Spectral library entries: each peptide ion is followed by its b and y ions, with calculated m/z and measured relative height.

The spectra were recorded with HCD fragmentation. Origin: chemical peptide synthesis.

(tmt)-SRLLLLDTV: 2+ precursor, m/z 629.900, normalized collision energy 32
118.086, 2 "y1+"
219.134, 8 "y2+"
334.161, 1 "y3+"
350.239, 3 "b4++"
406.781, 5 "b5++"
463.323, 10 "b6++"
473.303, 1 "b2+"
520.837, 100 "b7++"
571.361, 20 "b8++"
812.556, 3 "b5+"
925.640, 3 "b6+"
1040.667, 5 "b7+"

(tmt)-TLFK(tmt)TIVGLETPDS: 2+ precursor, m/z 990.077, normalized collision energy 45
106.050, 3 "y1+"
221.077, 23 "y2+"
318.130, 88 "y3+"
331.218, 100 "b1+"
419.177, 12 "y4+"
444.302, 83 "b2+"
591.370, 58 "b3+"
631.418, 45 "b7++"
659.929, 70 "b8++"
716.471, 7 "b9++"
780.992, 3 "b10++"
948.628, 33 "b4+"
1049.676, 23 "b5+"
1162.760, 13 "b6+"
1261.828, 5 "b7+"
1318.850, 5 "b8+"

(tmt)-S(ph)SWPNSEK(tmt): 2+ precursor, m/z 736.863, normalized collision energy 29
376.276, 31 "y1+"
397.169, 29 "b1+"
402.227, 4 "y5++"
484.201, 6 "b2+"
495.266, 3 "y6++"
505.318, 9 "y2+"
592.350, 10 "y3+"
670.280, 34 "b3+"
706.393, 7 "y4+"
803.446, 100 "y5+"
881.376, 3 "b5+"
989.525, 15 "y6+"
1076.557, 18 "y7+"
1097.450, 3 "b7+"

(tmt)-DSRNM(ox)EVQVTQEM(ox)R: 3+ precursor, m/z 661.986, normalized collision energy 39
175.119, 58 "y1+"
294.669, 32 "b3++"
322.154, 47 "y2+"
345.197, 100 "b1+"
351.690, 24 "b4++"
425.208, 8 "b5++"
432.229, 5 "b2+"
451.197, 5 "y3+"
489.729, 26 "b6++"
539.263, 16 "b7++"
579.255, 5 "y4+"
603.293, 42 "b8++"
652.827, 21 "b9++"
680.303, 11 "y5+"
703.351, 13 "b10++"
767.380, 11 "b11++"
779.372, 8 "y6+"
820.380, 3 "y13++"
831.901, 21 "b12++"
907.430, 5 "y7+"

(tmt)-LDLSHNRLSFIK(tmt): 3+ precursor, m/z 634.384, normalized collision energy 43
343.254, 20 "b1+"
376.276, 65 "y1+"
398.232, 7 "b5++"
455.253, 9 "b6++"
458.281, 100 "b2+"
489.360, 26 "y2+"
496.826, 1 "y6++"
533.304, 4 "b7++"
553.848, 2 "y7++"
571.365, 32 "b3+"
589.846, 1 "b8++"
622.377, 2 "y8++"
633.362, 2 "b9++"
636.428, 15 "y3+"
658.397, 55 "b4+"
665.893, 2 "y9++"
706.896, 2 "b10++"
722.435, 8 "y10++"
723.460, 24 "y4+"
779.949, 2 "y11++"
795.456, 8 "b5+"
836.544, 13 "y5+"
909.499, 10 "b6+"

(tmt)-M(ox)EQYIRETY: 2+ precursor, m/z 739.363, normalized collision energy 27
182.081, 31 "y1+"
283.129, 42 "y2+"
377.206, 39 "b1+"
506.248, 50 "b2+"
533.781, 62 "b6++"
568.273, 31 "y4+"
598.303, 45 "b7++"
634.307, 30 "b3+"
648.826, 100 "b8++"
681.357, 30 "y5+"
797.370, 75 "b4+"
844.420, 27 "y6+"
910.454, 65 "b5+"
972.479, 85 "y7+"
1101.521, 97 "y8+"

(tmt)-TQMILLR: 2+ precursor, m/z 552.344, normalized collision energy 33
175.119, 100 "y1+"
288.203, 6 "y2+"
331.218, 14 "b1+"
401.287, 4 "y3+"
459.276, 12 "b2+"
514.371, 4 "y4+"
590.317, 30 "b3+"
645.412, 5 "y5+"
703.401, 32 "b4+"
773.470, 8 "y6+"
816.485, 35 "b5+"
929.569, 16 "b6+"

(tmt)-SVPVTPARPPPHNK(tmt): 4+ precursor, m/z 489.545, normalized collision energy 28
317.202, 2 "b1+"
376.276, 11 "y1+"
411.245, 4 "y5++"
414.914, 24 "y9+++"
416.271, 56 "b2+"
448.596, 10 "y10+++"
459.772, 6 "y6++"
489.287, 9 "b12+++"
513.323, 1 "b3+"
513.970, 2 "y12+++"
519.319, 19 "b8++"
527.302, 6 "b13+++"
537.822, 1 "y7++"
567.845, 6 "b9++"
573.341, 4 "y8++"
612.392, 38 "b4+"
616.372, 1 "b10++"
621.867, 100 "y9++"
627.378, 8 "y3+"
664.898, 2 "b11++"
672.391, 29 "y10++"
713.440, 9 "b5+"
721.925, 3 "y11++"
724.430, 2 "y4+"
770.451, 1 "y12++"
918.536, 2 "y6+"

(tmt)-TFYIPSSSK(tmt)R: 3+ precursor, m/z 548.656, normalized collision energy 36
175.119, 35 "y1+"
266.692, 4 "y2++"
310.208, 4 "y3++"
331.218, 21 "b1+"
353.724, 7 "y4++"
445.766, 43 "y6++"
478.286, 46 "b2+"
502.309, 12 "y7++"
583.840, 15 "y8++"
641.350, 100 "b3+"
657.374, 33 "y9++"
706.441, 4 "y4+"
735.424, 35 "b9++"
754.434, 53 "b4+"
793.473, 7 "y5+"
890.526, 92 "y6+"
938.518, 3 "b6+"
1003.610, 11 "y7+"
1166.673, 7 "y8+"

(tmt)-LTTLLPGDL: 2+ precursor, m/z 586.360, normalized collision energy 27
132.102, 2 "y1+"
247.129, 6 "y2+"
304.150, 2 "y3+"
343.254, 2 "b1+"
401.203, 100 "y4+"
444.302, 1 "b2+"
514.287, 3 "y5+"
545.350, 4 "b3+"
658.434, 30 "b4+"
771.518, 100 "b5+"
925.592, 2 "b7+"
1040.619, 2 "b8+"

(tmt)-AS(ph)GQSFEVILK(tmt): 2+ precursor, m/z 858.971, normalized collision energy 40
301.207, 43 "b1+"
376.276, 100 "y1+"
468.206, 4 "b2+"
489.360, 69 "y2+"
602.444, 42 "y3+"
653.286, 7 "b4+"
701.512, 20 "y4+"
830.555, 11 "y5+"
977.623, 9 "y6+"
1016.429, 5 "b7+"
1064.655, 9 "y7+"
1115.497, 4 "b8+"
1249.735, 5 "y9+"

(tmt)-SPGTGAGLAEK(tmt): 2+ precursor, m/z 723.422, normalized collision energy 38
317.202, 100 "b1+"
376.276, 41 "y1+"
471.276, 6 "b3+"
505.318, 18 "y2+"
565.324, 14 "y10++"
572.324, 6 "b4+"
576.355, 22 "y3+"
629.346, 5 "b5+"
689.440, 5 "y4+"
700.383, 5 "b6+"
746.461, 15 "y5+"
757.404, 6 "b7+"
817.498, 5 "y6+"
870.488, 6 "b8+"
874.520, 10 "y7+"
941.525, 4 "b9+"
975.567, 5 "y8+"
1032.589, 5 "y9+"
1070.568, 5 "b10+"
1129.641, 29 "y10+"